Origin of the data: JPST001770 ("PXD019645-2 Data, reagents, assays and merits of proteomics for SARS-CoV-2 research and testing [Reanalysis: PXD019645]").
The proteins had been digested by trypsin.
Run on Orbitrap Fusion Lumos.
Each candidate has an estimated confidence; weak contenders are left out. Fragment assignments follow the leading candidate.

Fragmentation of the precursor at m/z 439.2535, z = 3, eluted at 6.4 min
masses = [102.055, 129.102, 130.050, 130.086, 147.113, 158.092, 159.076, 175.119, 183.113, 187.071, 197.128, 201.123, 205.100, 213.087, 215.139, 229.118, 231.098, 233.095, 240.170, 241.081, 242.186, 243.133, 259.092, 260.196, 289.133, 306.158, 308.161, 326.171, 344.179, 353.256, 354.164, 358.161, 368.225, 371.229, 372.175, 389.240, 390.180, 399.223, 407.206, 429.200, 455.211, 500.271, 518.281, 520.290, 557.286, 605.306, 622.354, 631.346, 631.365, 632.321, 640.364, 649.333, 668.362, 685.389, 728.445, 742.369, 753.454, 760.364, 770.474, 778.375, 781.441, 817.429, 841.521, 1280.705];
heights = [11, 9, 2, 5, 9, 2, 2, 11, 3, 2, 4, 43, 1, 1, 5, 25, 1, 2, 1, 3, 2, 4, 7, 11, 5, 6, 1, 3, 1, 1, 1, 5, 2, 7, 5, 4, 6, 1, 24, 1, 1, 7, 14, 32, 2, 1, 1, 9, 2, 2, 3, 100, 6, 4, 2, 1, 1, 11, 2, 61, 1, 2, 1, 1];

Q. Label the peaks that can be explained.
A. 102.055: immonium E; 129.102: b2++; 130.086: y1-NH3; 147.113: y1; 240.170: b2-NH3; 242.186: y2-H2O; 260.196: y2; 353.256: b3-NH3; 371.229: y3-H2O; 389.240: y3; 500.271: y4-H2O; 518.281: y4; 631.365: y5; 668.362: b6-NH3; 685.389: b6; 781.441: b7-NH3; 817.429: y7

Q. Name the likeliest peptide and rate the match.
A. {"KKLEGELEELK": "99%"}

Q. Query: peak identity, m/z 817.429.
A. Peak m/z 817.429 -> y7: the last 7 residues (GELEELK), charge 1+.

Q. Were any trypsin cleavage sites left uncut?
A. The count is 2, after K1 and K2.

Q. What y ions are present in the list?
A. y1, y2, y3, y4, y5 and y7.